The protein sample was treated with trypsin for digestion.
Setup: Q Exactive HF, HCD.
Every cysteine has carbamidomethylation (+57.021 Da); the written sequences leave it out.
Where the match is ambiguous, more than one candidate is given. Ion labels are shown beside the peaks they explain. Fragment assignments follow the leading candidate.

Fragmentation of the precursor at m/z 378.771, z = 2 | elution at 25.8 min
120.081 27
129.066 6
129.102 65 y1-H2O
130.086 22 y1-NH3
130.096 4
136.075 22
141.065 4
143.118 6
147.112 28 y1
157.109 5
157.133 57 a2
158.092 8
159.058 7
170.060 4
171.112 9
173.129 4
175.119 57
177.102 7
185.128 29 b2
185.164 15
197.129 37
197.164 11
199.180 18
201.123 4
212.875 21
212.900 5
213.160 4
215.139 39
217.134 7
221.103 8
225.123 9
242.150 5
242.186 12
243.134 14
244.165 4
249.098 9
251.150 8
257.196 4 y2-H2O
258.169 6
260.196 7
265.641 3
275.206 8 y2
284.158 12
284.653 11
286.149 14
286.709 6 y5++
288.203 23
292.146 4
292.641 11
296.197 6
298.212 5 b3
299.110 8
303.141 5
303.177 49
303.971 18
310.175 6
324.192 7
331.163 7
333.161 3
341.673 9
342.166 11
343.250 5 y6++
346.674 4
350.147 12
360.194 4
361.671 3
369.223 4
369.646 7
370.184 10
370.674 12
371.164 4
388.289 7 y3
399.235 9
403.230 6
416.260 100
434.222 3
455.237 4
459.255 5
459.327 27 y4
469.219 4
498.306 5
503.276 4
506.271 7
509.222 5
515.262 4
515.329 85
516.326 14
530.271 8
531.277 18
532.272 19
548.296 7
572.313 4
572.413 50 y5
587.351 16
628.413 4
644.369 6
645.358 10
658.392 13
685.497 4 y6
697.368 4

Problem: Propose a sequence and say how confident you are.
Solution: ALLALKK
How sure: 98%
Lower-ranked matches: -

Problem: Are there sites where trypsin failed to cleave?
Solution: 1, namely after K6.